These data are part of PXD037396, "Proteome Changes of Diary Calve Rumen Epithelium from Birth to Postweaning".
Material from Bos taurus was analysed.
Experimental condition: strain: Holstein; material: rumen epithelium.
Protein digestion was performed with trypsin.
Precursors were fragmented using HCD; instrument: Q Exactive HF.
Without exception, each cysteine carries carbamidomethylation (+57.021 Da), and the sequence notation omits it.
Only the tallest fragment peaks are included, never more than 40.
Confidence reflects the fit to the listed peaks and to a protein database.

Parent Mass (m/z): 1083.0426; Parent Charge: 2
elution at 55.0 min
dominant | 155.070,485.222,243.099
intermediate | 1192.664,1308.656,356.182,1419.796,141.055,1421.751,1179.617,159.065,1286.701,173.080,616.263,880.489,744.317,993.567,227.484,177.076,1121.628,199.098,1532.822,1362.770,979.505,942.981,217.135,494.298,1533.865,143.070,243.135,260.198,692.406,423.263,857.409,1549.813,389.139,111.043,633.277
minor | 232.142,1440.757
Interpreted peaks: y2 at 260.198, y3 at 423.263, y4 at 494.298, y8 at 979.505, y10 at 1179.617, y11 at 1308.656, y12 at 1421.751, y13 at 1549.813, b2 at 243.099, b3 at 356.182, b4 at 485.222, b5 at 616.263, b6 at 744.317, b7 at 857.409, int. LE at 243.135
Peptide: [+26.0157]-TDLEMQIESLNEELAYLK (prob. 0.90)
PTMs: an acetaldehyde adduct on the N-terminus
Calculated monoisotopic mass: 2164.0610 Da
Backbone bonds with an ion: 11 of 17